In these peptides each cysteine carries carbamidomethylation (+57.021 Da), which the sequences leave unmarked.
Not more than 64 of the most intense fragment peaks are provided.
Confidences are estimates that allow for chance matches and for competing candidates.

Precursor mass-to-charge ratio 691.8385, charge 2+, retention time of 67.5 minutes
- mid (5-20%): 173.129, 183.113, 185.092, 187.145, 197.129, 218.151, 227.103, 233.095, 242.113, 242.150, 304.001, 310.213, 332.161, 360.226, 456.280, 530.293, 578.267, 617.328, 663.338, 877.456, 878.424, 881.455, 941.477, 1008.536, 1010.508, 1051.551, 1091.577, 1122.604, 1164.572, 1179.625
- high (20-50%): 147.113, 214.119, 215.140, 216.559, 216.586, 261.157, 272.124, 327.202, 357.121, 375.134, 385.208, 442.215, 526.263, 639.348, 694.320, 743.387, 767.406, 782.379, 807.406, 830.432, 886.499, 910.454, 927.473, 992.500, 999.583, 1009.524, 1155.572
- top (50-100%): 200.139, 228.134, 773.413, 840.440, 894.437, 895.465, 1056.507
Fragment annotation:
m/z 233.095: a2
m/z 357.121: b3-H2O
m/z 375.134: b3
m/z 526.263: y4
m/z 639.348: y5
m/z 767.406: y6
m/z 877.456: y7-H2O
m/z 895.465: y7
First choice: EMNIQQLTSYR
Probability: 99%
Error: -2.6 ppm | Explained intensity: 15% | Cleavages seen: 5 of 10 | Species: Bos taurus
Further peaks fit a co-eluting peptide: EAALILGVSPTANK, charge 2, m/z 692.40; its peaks: y1 147.113, y2 261.157, b3 272.124, b4 385.208, y5 530.293, y6 617.328, y8 773.413, y9 886.499, y10 999.583

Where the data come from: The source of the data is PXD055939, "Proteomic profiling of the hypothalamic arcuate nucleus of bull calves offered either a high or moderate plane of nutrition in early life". This sample is of Bos taurus origin. Experimental condition: material: hypothalamic arcuate nucleus. Digestion was done with trypsin. Spectra from Q Exactive HF, fragmentation method HCD.